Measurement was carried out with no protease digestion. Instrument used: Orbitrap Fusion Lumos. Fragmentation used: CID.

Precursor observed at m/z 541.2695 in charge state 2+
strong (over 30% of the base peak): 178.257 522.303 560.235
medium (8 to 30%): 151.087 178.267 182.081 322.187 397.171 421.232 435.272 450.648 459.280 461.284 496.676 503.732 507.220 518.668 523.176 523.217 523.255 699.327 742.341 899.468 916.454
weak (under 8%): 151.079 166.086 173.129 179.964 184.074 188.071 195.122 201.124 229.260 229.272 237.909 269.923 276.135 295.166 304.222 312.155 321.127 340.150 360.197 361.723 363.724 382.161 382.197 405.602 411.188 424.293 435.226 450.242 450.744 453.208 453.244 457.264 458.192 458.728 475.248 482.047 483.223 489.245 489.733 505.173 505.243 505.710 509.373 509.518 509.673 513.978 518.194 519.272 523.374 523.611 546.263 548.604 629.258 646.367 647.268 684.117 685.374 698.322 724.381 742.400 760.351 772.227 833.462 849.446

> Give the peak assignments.
166.086 → y1
322.187 → y2
435.272 → y3
522.303 → y4
421.232 → y7++
340.150 → b3
397.171 → b4
560.235 → b5
647.268 → b6
760.351 → b7
916.454 → b8
458.728 → b8++
724.381 → y6-H2O
629.258 → b6-H2O
742.341 → b7-H2O
312.155 → a3
173.129 → int SI-CO
201.124 → int SI

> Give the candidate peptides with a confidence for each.
1. (pyro)-QEVGYSIRF (confidence 99%)

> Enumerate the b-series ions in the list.
b3, b4, b5, b6, b7 and b8.